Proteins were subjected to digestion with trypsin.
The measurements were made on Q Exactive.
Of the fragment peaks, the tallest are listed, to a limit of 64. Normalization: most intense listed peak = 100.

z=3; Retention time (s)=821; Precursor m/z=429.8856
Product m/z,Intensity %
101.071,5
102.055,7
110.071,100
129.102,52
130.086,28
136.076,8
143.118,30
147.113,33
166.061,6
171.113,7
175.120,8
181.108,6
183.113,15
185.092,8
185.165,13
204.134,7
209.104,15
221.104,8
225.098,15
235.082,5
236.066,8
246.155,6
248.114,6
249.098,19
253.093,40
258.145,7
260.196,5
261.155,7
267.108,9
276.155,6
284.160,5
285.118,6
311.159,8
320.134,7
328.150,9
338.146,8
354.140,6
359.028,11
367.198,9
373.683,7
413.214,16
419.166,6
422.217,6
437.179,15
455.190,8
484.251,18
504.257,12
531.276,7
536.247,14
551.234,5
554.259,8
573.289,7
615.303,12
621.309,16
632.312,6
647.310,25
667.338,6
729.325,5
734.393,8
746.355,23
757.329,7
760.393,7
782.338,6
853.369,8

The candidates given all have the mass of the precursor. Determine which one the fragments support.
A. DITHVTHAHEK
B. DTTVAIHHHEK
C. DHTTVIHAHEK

The answer is DHTTVIHAHEK, option C. Match counts for b and y ions: 7 for A, 3 for B and 12 for C.

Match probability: 99%
Peak annotations: 102.06 -> immonium E; 110.07 -> immonium H; 129.10 -> y1-18; 130.09 -> y1-17; 147.11 -> y1; 181.11 -> int HA-28; 209.10 -> int HA; 225.10 -> a2; 235.08 -> b2-18; 249.10 -> int HE-18; 253.09 -> b2; 258.15 -> y2-18; 267.11 -> int HE; 276.16 -> y2; 311.16 -> y5^2; 320.13 -> int AHE-18; 338.15 -> int AHE; 354.14 -> b3; 413.21 -> y3; 437.18 -> b4-18; 455.19 -> b4; 484.25 -> y4; 536.25 -> b5-18; 554.26 -> b5; 621.31 -> y5; 667.34 -> b6; 734.39 -> y6
Another precursor seems to contribute: LNQHGYK, charge 2, m/z 430.22; its peaks: 367.20 -> y3; 504.26 -> y4; 632.31 -> y5; 746.36 -> y6